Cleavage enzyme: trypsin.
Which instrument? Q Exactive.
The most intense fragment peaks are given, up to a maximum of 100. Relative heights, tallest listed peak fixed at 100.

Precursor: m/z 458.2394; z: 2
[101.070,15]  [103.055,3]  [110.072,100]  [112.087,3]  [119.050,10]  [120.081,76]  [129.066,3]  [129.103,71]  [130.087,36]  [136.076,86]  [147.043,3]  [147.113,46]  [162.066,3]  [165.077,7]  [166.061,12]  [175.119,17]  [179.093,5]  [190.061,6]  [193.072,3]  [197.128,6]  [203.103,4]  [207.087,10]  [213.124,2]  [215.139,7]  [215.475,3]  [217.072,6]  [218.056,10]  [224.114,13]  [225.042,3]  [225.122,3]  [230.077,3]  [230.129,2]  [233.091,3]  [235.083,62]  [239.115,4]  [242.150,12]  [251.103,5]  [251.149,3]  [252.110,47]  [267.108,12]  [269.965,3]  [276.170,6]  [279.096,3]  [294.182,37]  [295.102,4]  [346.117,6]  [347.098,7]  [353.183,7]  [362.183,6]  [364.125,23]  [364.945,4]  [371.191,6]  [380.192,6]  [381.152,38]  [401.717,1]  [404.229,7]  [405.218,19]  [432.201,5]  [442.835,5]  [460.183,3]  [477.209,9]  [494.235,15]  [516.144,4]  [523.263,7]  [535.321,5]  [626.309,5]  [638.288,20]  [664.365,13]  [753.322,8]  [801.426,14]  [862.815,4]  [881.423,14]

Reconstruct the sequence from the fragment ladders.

The precursor at m/z 458.2394 with charge 2+ has a neutral mass of 914.464 Da.

Stepping through the y ions from the C-terminus, beginning from water plus a proton (19.018):
y1 147.113: +128.095 = K
y2 294.182: +147.069 = F
y4 535.321: +241.139 = a mass that would fit L/I + Q
y5 664.365: +129.044 = E
y6 801.426: +137.061 = H
The whole peptide (MH+) lies 114.05 above the last y ion, matching N

b fragments, read from the N-terminus, starting with one proton (1.007):
b2 252.110: +251.103 = a mass that would fit H + N
b3 381.152: +129.042 = E
b4 494.235: +113.083 = L/I
MH+ less water exceeds the last b ion by 403.23, corresponding to an unassigned stretch

Joining the ladders at b 494.235 and y 294.182: 128.06 = Q

Match: NHEIQFK, calculated mass 914.461 Da. Caveat: nothing in these steps tells L from I.

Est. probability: 99%
Ions assigned: 101.07 imm Q | 110.07 imm H | 120.08 imm F | 129.10 y1-H2O | 130.09 y1-NH3 | 147.11 y1 | 224.11 a2 | 235.08 b2-NH3 | 239.12 int HE-CO | 242.15 int IQ | 252.11 b2 | 267.11 int HE | 276.17 y2-H2O | 294.18 y2 | 353.18 int EIQ-H2O | 362.18 int HEI-H2O | 364.13 b3-NH3 | 371.19 int EIQ | 380.19 int HEI | 381.15 b3 | 404.23 y3-H2O | 405.22 y3-NH3 | 477.21 b4-NH3 | 494.24 b4 | 535.32 y4 | 664.37 y5 | 801.43 y6